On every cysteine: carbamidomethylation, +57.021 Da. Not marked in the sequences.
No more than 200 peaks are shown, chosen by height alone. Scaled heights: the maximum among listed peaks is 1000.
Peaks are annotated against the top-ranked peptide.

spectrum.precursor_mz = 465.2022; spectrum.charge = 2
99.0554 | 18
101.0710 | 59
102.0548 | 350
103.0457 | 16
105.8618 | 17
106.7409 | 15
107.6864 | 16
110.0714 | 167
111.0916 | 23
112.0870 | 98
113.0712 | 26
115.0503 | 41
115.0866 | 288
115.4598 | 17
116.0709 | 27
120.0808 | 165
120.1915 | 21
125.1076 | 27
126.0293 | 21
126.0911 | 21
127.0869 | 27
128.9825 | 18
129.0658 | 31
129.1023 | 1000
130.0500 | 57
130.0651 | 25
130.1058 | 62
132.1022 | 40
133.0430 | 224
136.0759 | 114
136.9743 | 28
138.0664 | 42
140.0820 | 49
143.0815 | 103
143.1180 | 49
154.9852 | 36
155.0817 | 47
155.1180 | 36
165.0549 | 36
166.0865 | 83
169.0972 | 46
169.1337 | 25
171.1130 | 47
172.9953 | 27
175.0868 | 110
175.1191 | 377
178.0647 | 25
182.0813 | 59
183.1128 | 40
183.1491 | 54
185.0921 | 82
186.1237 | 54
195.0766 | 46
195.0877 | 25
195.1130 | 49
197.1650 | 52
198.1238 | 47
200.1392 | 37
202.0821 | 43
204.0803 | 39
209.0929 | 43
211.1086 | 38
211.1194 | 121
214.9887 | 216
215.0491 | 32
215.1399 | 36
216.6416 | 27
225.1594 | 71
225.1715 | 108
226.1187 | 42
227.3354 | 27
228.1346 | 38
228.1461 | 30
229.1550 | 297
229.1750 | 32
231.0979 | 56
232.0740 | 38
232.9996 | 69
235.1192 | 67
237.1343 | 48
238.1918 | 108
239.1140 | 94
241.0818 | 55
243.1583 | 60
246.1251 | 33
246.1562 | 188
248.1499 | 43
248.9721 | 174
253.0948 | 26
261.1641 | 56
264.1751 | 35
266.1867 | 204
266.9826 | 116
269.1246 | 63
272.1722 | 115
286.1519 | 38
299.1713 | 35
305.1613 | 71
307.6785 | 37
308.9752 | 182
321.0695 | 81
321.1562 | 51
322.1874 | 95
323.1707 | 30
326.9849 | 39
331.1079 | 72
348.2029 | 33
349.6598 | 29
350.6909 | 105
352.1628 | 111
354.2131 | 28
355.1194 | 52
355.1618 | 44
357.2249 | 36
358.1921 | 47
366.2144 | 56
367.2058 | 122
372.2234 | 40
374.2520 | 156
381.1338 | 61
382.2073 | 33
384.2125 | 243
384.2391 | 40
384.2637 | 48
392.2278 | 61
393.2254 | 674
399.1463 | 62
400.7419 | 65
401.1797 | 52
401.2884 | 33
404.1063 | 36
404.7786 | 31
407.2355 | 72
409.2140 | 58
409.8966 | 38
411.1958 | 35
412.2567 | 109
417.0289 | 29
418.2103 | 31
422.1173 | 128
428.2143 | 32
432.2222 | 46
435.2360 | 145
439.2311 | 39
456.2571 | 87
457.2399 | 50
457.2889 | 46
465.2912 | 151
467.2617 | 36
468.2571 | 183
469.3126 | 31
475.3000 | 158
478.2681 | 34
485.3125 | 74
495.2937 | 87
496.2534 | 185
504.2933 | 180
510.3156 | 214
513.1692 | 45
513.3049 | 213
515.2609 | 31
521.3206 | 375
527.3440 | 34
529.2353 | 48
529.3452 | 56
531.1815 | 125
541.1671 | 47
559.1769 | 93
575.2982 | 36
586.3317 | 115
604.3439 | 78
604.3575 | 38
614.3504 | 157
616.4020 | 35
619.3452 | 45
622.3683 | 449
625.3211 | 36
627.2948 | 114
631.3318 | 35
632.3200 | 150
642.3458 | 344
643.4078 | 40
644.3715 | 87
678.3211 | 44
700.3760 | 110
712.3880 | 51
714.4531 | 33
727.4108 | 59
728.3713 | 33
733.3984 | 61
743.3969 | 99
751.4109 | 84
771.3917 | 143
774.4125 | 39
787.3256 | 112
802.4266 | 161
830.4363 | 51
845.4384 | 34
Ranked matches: no confident match

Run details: Sample origin: Caenorhabditis elegans. Recorded for this sample: strain: syp-4::ha(ie29); gfp::cosa-1(meIs8); genotype: HA-tagged SYP-4, GFP-tagged COSA-1; material: meiotic nuclei from germline; time: young adult (48 hours after L1); medium: peptone-enriched nematode growth medium with E. coli OP50; treatment: bait: anti-HA antibody (SYP-4::HA); extract: anti-HA immunoprecipitation, in-gel digestion. Peptides were generated by digestion with chymotrypsin.